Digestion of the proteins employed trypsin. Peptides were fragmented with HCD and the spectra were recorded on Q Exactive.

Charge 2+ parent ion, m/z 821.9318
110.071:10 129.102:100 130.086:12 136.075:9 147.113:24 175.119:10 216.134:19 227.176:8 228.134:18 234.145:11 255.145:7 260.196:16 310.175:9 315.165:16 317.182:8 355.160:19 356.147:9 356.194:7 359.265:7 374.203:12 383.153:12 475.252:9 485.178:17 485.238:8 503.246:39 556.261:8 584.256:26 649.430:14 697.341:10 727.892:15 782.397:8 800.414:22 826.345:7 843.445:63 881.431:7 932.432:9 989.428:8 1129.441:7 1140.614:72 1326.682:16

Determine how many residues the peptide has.
Its length is 15 residues.

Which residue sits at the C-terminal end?
Lysine, symbol K.

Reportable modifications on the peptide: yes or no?
None.

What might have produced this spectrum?
TSKGEPTVPEEEVIK [high, 99%]

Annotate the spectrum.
{"y1-H2O": 129.102, "y10": 1140.614, "y7": 843.445, "b5": 503.246, "internal PEEEV": 584.256, "y1": 147.113, "b8": 800.414, "internal SK": 216.134, "internal KGE": 315.165, "y2": 260.196, "y12": 1326.682, "y13++": 727.892, "b4": 374.203, "y1-NH3": 130.086, "internal PEEEVI": 697.341, "internal PEE": 356.147, "a5": 475.252, "b8-H2O": 782.397, "b5-H2O": 485.238, "b3": 317.182, "y3": 359.265, "b4-H2O": 356.194}

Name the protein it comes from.
Eukaryotic translation initiation factor 3 subunit H (eIF3h, Q9U9Q4), residues 270 to 284.

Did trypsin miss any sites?
No cut occurred after K3, so the count is 1.

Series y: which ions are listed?
y1, y2, y3, y7, y10, y12 and y13.

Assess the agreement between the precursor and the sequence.
The error is +1.8 ppm, given a calculated m/z of 821.9303.